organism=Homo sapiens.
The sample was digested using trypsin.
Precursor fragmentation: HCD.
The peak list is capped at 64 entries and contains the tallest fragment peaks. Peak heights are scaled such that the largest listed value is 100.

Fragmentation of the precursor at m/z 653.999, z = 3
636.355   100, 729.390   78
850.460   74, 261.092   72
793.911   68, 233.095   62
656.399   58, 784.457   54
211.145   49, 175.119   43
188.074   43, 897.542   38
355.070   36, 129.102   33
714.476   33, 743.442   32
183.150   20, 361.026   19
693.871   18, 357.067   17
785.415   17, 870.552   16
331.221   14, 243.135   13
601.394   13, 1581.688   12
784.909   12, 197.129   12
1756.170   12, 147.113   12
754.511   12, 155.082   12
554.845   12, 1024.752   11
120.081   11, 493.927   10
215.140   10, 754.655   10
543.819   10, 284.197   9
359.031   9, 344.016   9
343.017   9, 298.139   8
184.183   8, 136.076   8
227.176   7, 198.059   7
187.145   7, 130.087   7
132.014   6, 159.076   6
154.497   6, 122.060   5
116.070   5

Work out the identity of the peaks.
y1 = 175.119, y2 = 331.221, y9^2 = 543.819, y11^2 = 636.355, y12^2 = 693.871, y13^2 = 729.390, y14^2 = 793.911, y15^2 = 850.460, b2 = 261.092, y14-18^2 = 784.909, a2 = 233.095, internal-IT-28 = 187.145, internal-IT-18 = 197.129, internal-IT = 215.140, internal-IL = 227.176, internal-EL = 243.135, y14-18^2 M+1 = 785.415

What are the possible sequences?
MELEADNAGITEILERR
Estimated probability: 0.99

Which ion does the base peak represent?
mz=636.355; ion=y11^2; description=the last 11 residues (NAGITEILERR), charge 2+

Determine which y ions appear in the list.
y1, y2, y9, y11, y12, y13, y14 and y15.